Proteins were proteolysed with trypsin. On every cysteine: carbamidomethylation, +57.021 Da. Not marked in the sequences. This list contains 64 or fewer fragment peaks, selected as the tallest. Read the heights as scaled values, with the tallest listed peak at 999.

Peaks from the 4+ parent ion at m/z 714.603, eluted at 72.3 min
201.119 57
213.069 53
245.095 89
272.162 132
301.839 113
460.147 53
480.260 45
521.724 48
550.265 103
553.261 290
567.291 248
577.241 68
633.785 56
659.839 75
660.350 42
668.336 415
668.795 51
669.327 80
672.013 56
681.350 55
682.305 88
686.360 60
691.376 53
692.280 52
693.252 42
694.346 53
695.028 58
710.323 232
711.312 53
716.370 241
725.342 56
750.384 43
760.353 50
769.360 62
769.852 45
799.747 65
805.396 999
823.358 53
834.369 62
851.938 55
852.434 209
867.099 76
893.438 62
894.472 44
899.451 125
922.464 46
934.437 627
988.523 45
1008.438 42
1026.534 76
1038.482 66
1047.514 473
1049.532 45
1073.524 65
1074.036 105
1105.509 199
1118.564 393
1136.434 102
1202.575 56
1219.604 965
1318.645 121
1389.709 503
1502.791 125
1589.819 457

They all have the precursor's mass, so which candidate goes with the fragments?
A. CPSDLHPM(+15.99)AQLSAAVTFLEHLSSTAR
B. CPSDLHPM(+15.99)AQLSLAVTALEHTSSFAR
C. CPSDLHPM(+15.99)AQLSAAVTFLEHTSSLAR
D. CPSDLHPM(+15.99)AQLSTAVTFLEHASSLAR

B, that is, CPSDLHPM(+15.99)AQLSLAVTALEHTSSFAR. Matched b and y ion counts: 6 for A, 16 for B, 6 for C and 5 for D.

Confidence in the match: very high
Assigned peaks: 480.260 = y4, 567.291 = y5, 668.336 = y6, 805.396 = y7, 934.437 = y8, 1047.514 = y9, 1118.564 = y10, 1219.604 = y11, 659.839 = y12²⁺, 1389.709 = y13, 1502.791 = y14, 1589.819 = y15, 460.147 = b4, 577.241 = b10²⁺, 633.785 = b11²⁺, 769.360 = b14²⁺, 550.265 = y5-NH3, 1202.575 = y11-NH3, 686.360 = y13-H2O²⁺, 692.280 = b6-H2O, 1136.434 = b10-NH3, 668.795 = b12-NH3²⁺, 760.353 = b14-H2O²⁺, 245.095 = internal PM(+15.99), 272.162 = internal SLA